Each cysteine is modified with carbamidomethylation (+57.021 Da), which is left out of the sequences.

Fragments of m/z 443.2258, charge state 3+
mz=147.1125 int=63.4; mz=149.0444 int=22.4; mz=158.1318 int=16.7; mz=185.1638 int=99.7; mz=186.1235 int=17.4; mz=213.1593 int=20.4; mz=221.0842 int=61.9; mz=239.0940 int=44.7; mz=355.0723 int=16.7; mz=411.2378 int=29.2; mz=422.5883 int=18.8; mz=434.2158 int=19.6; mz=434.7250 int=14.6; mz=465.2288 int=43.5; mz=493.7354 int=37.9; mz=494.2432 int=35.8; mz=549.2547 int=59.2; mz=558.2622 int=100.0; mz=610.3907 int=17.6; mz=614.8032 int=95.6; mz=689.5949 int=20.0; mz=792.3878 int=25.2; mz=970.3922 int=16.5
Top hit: VLEGHAEKDAMK
Assignment confidence: 99%
Formula: C56H94N16O19S
Precursor error: -3.5 ppm
Organism: Cricetulus griseus
Observed mass: 1326.656 Da
Interpreted peaks:
- 147.11: y1
- 792.39: y7
- 465.23: y8 2+
- 493.74: y9 2+
- 558.26: y10 2+
- 614.80: y11 2+
- 213.16: b2
- 549.25: y10-H2O 2+
- 185.16: a2

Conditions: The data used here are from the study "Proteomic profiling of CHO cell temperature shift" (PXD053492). The origin of the sample is Cricetulus griseus. Sample conditions: strain: CHO-K1 (monoclonal antibody producing); material: cells; medium: SFM-II; treatment: temperature shift to 31 °C. Protease: trypsin. Recorded with HCD fragmentation (instrument: Orbitrap Eclipse).